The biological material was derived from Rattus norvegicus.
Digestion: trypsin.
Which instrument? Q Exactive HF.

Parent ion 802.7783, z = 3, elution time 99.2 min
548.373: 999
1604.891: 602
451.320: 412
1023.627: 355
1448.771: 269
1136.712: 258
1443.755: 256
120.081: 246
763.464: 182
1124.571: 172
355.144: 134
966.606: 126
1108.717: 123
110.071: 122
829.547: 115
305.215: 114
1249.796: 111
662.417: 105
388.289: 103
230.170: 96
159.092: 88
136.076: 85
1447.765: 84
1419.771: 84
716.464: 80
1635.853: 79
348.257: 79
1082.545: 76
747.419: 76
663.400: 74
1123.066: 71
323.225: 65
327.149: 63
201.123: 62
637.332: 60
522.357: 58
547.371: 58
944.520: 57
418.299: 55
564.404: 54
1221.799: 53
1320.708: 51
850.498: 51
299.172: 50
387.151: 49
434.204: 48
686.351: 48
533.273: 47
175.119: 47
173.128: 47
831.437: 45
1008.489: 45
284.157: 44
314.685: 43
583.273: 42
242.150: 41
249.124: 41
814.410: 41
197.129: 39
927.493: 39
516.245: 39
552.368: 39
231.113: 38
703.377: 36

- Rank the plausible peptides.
  FTANVGIQIVGDDLTVTNPK[+304.2071]
Confidence in the match: 0.99

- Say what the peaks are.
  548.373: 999 [y(2)]
1604.891: 602 [n/a]
451.320: 412 [y(1)]
1023.627: 355 [n/a]
1448.771: 269 [n/a]
1136.712: 258 [n/a]
1443.755: 256 [b(14)]
120.081: 246 [immonium F]
763.464: 182 [y(4)]
1124.571: 172 [n/a]
355.144: 134 [n/a]
966.606: 126 [n/a]
1108.717: 123 [n/a]
110.071: 122 [n/a]
829.547: 115 [n/a]
305.215: 114 [cleaved tag]
1249.796: 111 [n/a]
662.417: 105 [y(3)]
388.289: 103 [n/a]
230.170: 96 [n/a]
159.092: 88 [n/a]
136.076: 85 [n/a]
1447.765: 84 [n/a]
1419.771: 84 [n/a]
716.464: 80 [n/a]
1635.853: 79 [n/a]
348.257: 79 [n/a]
1082.545: 76 [n/a]
747.419: 76 [n/a]
663.400: 74 [n/a]
1123.066: 71 [n/a]
323.225: 65 [n/a]
327.149: 63 [n/a]
201.123: 62 [n/a]
637.332: 60 [n/a]
522.357: 58 [n/a]
547.371: 58 [n/a]
944.520: 57 [b(9)]
418.299: 55 [n/a]
564.404: 54 [n/a]
1221.799: 53 [n/a]
1320.708: 51 [n/a]
850.498: 51 [n/a]
299.172: 50 [int(GIQ)]
387.151: 49 [int(VGDD)]
434.204: 48 [b(4)]
686.351: 48 [b(7)-17]
533.273: 47 [b(5)]
175.119: 47 [n/a]
173.128: 47 [n/a]
831.437: 45 [b(8)]
1008.489: 45 [n/a]
284.157: 44 [n/a]
314.685: 43 [n/a]
583.273: 42 [n/a]
242.150: 41 [n/a]
249.124: 41 [b(2)]
814.410: 41 [b(8)-17]
197.129: 39 [n/a]
927.493: 39 [b(9)-17]
516.245: 39 [b(5)-17]
552.368: 39 [n/a]
231.113: 38 [b(2)-18]
703.377: 36 [b(7)]

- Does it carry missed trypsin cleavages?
  There are none.

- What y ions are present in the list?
  y1, y2, y3 and y4.